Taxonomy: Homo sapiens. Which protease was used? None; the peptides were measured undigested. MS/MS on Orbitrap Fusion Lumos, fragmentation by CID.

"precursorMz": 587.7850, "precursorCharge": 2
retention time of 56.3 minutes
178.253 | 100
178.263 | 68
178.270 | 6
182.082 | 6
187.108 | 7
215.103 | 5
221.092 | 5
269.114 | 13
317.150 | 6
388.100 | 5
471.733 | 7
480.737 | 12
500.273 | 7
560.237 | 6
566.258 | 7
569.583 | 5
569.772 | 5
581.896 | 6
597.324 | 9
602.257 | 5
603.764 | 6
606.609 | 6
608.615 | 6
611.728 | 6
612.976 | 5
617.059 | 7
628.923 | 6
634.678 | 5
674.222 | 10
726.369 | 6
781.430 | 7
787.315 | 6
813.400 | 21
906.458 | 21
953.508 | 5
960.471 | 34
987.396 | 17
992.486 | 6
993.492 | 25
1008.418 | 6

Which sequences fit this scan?
DVFSEKSLSY, 0.99

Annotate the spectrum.
y8 960.471, b9 993.492, b8 906.458, y7 813.400, y2 269.114, y8++ 480.737, y5 597.324, a2 187.108, y8-H2O++ 471.733, y6 726.369, y1 182.082, b5-H2O 560.237, b2 215.103

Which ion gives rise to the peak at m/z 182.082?
The peak at m/z 182.082 is assigned to y1, which represents the last residue (Y), charge 1+.

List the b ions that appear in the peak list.
b2, b8 and b9.